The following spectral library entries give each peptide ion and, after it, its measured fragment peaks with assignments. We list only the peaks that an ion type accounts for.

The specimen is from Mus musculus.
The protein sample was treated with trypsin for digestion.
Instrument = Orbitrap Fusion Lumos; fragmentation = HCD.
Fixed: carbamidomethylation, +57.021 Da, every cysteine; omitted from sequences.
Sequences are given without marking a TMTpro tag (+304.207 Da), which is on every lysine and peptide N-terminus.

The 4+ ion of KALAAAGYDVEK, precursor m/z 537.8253
136.076 ... 440 imm Y,
193.097 ... 105 int(GY-CO),
221.092 ... 65 int(GY),
279.097 ... 100 int(YD),
281.679 ... 133 y2-H2O^2,
305.214 ... 147 intact tag,
336.119 ... 72 int(GYD),
369.261 ... 34 b1^2,
404.780 ... 108 b2^2,
407.155 ... 42 int(AGYD),
451.319 ... 763 y1,
461.322 ... 238 b3^2,
496.840 ... 543 b4^2,
532.359 ... 806 b5^2,
562.351 ... 161 y2-H2O,
567.877 ... 578 b6^2,
580.362 ... 892 y2,
596.388 ... 958 b7^2,
677.920 ... 80 b8^2,
679.430 ... 139 y3,
735.432 ... 1000 b9^2,
794.456 ... 99 y4
Confidence in the match: 99%

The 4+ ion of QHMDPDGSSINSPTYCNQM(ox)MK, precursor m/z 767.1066
136.076 ... 414 imm Y,
181.097 ... 156 int(PT-H2O),
199.107 ... 122 int(PT),
275.081 ... 87 int(CN),
285.669 ... 127 b2^2,
305.214 ... 229 intact tag,
403.139 ... 89 int(CNQ),
408.703 ... 637 b4^2,
433.273 ... 359 b1,
451.320 ... 1000 y1,
514.743 ... 243 b6^2,
543.253 ... 163 b7^2,
570.331 ... 311 b2,
577.764 ... 234 b8-H2O^2,
582.360 ... 858 y2,
586.770 ... 208 b8^2,
621.280 ... 727 b9-H2O^2,
630.286 ... 375 b9^2,
665.397 ... 328 y3-CH4SO,
677.822 ... 401 b10-H2O^2,
686.827 ... 129 b10^2,
701.371 ... 209 b3,
729.395 ... 338 y3,
743.849 ... 465 b11^2,
778.360 ... 219 b12-H2O^2,
787.365 ... 265 b12^2,
793.455 ... 82 y4-CH4SO,
816.398 ... 923 b4,
857.453 ... 85 y4,
877.410 ... 174 b14-H2O^2,
1028.478 ... 125 b6,
1241.550 ... 81 b9-H2O
Confidence in the match: 98%